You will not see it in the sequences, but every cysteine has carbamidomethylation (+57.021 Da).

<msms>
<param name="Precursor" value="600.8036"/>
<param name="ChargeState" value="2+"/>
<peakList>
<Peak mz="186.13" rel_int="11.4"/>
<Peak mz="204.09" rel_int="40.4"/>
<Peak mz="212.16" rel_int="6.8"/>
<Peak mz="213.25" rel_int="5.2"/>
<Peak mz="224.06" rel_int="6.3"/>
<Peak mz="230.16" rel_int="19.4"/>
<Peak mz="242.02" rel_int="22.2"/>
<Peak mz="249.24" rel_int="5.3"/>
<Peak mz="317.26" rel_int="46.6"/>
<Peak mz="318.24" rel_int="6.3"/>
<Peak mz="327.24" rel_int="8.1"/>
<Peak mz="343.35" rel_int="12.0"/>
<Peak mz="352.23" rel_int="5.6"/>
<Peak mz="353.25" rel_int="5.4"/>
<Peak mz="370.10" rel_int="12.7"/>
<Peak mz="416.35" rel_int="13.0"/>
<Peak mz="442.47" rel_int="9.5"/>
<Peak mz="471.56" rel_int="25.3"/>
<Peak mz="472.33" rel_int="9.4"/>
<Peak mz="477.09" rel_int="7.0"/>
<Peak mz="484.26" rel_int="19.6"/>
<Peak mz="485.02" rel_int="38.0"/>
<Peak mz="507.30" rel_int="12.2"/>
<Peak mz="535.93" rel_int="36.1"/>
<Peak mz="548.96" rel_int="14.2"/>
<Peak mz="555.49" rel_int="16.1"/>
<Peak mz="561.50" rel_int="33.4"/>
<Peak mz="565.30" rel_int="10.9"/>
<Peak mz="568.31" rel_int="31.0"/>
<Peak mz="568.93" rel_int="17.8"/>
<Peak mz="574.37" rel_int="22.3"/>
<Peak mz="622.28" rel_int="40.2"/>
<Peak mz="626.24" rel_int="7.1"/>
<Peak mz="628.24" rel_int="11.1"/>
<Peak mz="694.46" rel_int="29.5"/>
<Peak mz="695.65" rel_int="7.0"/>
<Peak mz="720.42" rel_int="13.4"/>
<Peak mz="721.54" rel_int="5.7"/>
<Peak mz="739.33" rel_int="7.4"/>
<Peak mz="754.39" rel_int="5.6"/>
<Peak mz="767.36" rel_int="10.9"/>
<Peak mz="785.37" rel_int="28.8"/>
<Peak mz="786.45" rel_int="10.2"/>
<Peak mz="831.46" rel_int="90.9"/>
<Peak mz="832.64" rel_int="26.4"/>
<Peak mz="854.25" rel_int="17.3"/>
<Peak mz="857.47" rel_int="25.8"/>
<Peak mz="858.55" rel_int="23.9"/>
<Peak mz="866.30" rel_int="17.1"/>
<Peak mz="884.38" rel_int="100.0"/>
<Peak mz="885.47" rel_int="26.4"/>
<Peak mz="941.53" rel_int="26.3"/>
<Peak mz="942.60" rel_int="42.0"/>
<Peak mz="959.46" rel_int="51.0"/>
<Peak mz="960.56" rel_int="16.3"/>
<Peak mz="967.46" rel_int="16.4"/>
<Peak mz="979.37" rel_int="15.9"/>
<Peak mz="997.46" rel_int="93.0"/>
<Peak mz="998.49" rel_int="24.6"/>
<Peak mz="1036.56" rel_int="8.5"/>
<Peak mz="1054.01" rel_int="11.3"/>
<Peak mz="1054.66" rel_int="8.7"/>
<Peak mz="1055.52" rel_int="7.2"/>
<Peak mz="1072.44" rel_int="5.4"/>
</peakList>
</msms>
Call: [Delta:H(2)C(2)]-SQQHDYVIGK
Assignment confidence: highly likely, 85%
Precursor error: -0.7 ppm
Share of listed intensity explained: 58%
From protein: Putative TrmH family tRNA/rRNA methyltransferase YacO (yacO, Q06753)
Precursor neutral mass: 1199.593 Da
Peaks accounted for: y(2)-18 (186.13); y(2) (204.09); b(2)-18 (224.06); b(2) (242.02); y(3) (317.26); b(3)-18 (352.23); b(3) (370.10); y(4) or y(7)^2 (416.35); b(4) (507.30); b(5) (622.28); y(6) (694.46); y(6)+i (695.65); b(6)-18 (767.36); b(6) (785.37); b(6)+i (786.45); y(7) (831.46); y(7)+i (832.64); b(7)-18 (866.30); b(7) (884.38); b(7)+i (885.47); y(8)-18 (941.53); y(8) (959.46); y(8)+i (960.56); b(8)-18 (979.37); b(8) (997.46); b(8)+i (998.49); b(9)-18 (1036.56)

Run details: The sample material stems from Bacillus subtilis subsp. subtilis str. 168. Experimental condition: strain: 168; material: cells; medium: LB; extract: anti-FLAG affinity pull-down, in-gel tryptic digest. The digest was prepared with trypsin. Mass spectrometer used: Q Exactive Plus. MS2 resolution: low (0.5 m/z tolerance).